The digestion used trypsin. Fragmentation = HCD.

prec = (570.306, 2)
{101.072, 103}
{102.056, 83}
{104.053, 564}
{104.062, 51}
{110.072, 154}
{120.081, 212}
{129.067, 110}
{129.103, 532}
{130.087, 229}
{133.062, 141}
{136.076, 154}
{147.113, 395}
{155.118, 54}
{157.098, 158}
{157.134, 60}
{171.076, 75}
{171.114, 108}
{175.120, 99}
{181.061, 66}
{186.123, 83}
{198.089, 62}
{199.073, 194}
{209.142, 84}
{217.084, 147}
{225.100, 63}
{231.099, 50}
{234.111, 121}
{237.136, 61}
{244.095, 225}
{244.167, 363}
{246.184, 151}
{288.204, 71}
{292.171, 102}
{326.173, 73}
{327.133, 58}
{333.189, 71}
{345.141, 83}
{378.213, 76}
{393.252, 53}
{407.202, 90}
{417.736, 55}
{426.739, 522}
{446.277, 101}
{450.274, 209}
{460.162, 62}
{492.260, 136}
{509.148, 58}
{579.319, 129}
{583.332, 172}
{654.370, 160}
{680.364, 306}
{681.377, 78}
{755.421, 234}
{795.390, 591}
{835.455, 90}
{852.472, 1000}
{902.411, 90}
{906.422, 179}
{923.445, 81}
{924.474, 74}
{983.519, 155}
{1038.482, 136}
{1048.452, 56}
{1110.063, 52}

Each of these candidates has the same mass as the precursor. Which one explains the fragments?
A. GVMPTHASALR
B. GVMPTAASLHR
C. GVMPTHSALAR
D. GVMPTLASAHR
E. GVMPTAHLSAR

Candidate E, GVMPTAHLSAR.

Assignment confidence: secure, 99%
Interpreted peaks:
imm M: 104.053
imm H: 110.072
a2: 129.103
b2: 157.098
y1: 175.120
y5^2: 292.171
y3: 333.189
y7^2: 378.213
int. PTAH: 407.202
y8-18^2: 417.736
y8^2: 426.739
y4: 446.277
y9^2: 492.260
y5: 583.332
y6: 654.370
y7: 755.421
y8-17: 835.455
y8: 852.472
y9: 983.519